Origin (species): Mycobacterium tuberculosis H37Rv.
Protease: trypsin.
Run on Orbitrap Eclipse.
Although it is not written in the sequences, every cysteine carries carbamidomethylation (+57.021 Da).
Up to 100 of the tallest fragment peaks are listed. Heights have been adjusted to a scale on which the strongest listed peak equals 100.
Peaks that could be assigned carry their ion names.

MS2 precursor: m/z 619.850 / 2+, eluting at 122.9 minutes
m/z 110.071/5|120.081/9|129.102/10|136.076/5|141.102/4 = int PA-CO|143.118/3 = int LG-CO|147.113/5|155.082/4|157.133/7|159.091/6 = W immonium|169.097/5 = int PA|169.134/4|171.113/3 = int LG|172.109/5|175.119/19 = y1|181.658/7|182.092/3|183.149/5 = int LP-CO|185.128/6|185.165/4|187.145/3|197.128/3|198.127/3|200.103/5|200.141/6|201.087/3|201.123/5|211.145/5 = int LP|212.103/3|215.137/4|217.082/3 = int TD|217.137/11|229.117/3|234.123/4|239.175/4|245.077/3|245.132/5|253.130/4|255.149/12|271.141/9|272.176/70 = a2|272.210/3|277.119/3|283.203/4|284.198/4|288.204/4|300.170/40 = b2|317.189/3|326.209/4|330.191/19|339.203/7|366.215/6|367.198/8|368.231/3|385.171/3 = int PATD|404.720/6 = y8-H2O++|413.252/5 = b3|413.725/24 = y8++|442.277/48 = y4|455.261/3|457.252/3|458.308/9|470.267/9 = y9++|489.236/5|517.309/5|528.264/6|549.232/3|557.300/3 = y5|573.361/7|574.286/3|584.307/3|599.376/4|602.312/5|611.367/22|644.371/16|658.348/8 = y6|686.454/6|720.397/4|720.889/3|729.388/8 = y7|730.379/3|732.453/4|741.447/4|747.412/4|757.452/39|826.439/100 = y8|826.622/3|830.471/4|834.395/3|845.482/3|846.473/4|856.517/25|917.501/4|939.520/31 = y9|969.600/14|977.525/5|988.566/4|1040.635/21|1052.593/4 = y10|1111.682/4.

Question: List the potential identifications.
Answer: WILPATDPLGR
Reliability: 99%
Probably mixed in: QAALVLADALVR (2+, m/z 620.38): b2 200.103, b3 271.141, y4 458.308, y6 644.371, y7 757.452, y8 856.517, y9 969.600, y11 1111.682